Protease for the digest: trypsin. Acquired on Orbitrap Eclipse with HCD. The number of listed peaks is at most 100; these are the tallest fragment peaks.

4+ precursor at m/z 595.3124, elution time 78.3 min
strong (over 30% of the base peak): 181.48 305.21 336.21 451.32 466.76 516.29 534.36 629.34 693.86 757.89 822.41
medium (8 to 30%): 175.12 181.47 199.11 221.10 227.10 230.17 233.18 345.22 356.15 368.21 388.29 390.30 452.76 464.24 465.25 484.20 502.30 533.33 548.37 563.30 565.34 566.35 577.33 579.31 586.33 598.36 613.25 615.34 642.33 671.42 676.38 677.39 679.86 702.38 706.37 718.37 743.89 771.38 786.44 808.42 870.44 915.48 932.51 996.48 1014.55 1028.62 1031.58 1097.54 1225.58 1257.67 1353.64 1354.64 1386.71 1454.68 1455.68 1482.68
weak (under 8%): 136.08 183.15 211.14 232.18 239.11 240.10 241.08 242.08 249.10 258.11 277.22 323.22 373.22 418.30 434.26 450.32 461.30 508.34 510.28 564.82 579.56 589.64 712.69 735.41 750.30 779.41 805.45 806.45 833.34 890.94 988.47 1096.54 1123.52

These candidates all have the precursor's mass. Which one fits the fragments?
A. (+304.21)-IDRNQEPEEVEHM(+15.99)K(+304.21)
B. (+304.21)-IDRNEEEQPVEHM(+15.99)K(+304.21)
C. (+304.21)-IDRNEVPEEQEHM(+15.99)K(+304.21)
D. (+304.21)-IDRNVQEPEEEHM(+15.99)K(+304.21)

Option C. Matching b and y ions: 11 for A, 12 for B, 19 for C and 10 for D.

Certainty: 99%
Labelled peaks: 305.21: intact tag; 336.21: b3-H2O 2+; 345.22: b3 2+; 356.15: int(PEE); 368.21: y3 2+; 390.30: a1; 418.30: b1; 451.32: y1; 466.76: b5 2+; 484.20: int(PEEQ); 516.29: b6 2+; 533.33: b2; 534.36: y2-CH4SO; 564.82: b7 2+; 579.31: prec-CH4SO 4+; 579.56: prec-CH4SO 4+ 13C; 598.36: y2; 613.25: int(PEEQE); 629.34: b8 2+; 671.42: b3-H2O; 693.86: b9 2+; 735.41: y3; 750.30: int(PEEQEH); 757.89: b10 2+; 786.44: b4-NH3; 822.41: b11 2+; 890.94: b12 2+; 915.48: b5-NH3; 932.51: b5; 1014.55: b6-NH3; 1031.58: b6; 1257.67: b8; 1386.71: b9